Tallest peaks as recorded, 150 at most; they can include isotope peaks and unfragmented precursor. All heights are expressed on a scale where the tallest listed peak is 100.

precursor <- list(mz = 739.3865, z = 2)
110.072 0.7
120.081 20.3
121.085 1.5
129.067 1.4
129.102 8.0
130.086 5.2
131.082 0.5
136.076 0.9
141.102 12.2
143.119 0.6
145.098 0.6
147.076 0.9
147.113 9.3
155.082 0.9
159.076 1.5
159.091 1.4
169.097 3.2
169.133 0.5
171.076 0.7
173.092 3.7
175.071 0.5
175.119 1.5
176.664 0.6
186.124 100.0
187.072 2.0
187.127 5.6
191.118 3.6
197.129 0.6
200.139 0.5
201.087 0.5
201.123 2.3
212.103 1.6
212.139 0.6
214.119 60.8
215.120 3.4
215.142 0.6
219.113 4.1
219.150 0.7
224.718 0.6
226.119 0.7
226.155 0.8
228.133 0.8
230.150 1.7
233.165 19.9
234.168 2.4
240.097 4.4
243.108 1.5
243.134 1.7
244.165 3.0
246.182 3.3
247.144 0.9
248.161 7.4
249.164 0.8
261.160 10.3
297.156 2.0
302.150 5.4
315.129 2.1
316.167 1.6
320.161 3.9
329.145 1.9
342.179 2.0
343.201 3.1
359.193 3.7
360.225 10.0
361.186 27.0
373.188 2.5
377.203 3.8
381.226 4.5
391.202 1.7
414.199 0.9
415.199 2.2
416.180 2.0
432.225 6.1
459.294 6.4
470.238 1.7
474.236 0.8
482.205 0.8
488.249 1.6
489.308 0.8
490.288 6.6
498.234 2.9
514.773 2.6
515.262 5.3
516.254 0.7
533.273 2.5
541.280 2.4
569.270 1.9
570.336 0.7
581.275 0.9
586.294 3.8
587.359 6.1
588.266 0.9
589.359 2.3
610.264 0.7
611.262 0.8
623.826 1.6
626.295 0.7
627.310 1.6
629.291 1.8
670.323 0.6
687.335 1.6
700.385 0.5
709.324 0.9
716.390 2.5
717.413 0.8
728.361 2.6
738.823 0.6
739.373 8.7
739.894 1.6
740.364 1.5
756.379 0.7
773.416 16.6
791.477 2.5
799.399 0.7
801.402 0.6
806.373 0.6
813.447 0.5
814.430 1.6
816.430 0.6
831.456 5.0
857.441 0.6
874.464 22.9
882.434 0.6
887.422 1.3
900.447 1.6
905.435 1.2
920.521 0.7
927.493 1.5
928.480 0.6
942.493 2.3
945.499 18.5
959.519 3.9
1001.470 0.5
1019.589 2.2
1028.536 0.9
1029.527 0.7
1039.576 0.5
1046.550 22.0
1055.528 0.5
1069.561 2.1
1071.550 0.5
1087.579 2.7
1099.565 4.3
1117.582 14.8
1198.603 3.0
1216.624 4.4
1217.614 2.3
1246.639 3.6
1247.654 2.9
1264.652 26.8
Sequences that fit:
- [Carbamidomethyl]-GVFATATGEQVNVK (0.65)
Ion assignments:
* 120.081 = immonium F
* 121.085 = immonium F 13C
* 129.102 = y1-H2O
* 130.086 = y1-NH3
* 131.082 = internal TG-CO
* 145.098 = internal AT-CO
* 147.113 = y1
* 155.082 = internal AT-H2O
* 159.076 = internal TG
* 173.092 = internal AT
* 186.124 = a2
* 187.072 = internal GE
* 187.127 = a2 13C
* 191.118 = internal FA-CO
* 200.139 = internal QV-CO
* 214.119 = b2
* 215.120 = b2 13C
* 219.113 = internal FA
* 219.150 = internal VF-CO
* 228.133 = internal QV
* 246.182 = y2
* 247.144 = internal VF
* 302.150 = internal FAT-H2O
* 315.129 = internal GEQ
* 320.161 = internal FAT
* 342.179 = internal QVN
* 343.201 = y3-NH3
* 360.225 = y3
* 361.186 = b3
* 414.199 = internal GEQV
* 416.180 = internal TGEQ
* 432.225 = b4
* 459.294 = y4
* 514.773 = y10-H2O^2
* 515.262 = b5-H2O
* 533.273 = b5
* 586.294 = b6-H2O
* 623.826 = y12-H2O^2
* 716.390 = y6
* 773.416 = y7
* 857.441 = y8-NH3
* 874.464 = y8
* 927.493 = y9-H2O
* 928.480 = y9-NH3
* 945.499 = y9
* 1001.470 = b10-H2O
* 1028.536 = y10-H2O
* 1046.550 = y10
* 1099.565 = y11-H2O
* 1117.582 = y11
* 1246.639 = y12-H2O
* 1264.652 = y12

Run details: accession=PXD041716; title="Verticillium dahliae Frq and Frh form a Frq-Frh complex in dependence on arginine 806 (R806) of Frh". Taxon: Verticillium dahliae JR2. The study tests whether the clock proteins Frq and Frh of the plant pathogenic fungus Verticillium dahliae form a complex, and whether this depends on arginine 806 of Frh. GFP pull-downs from strains expressing Frh-GFP or Frh(R806H)-GFP were compared with a wild-type control carrying free GFP, in three biological replicates. The sample: strain: JR2; material: mycelium; medium: simulated xylem medium; time: 2 days; extract: GFP pull-down eluate. Digestion enzyme: trypsin. Instrument for these spectra: Q Exactive HF. Processing: isotope clusters collapsed and converted to charge 1; other peaks left as measured.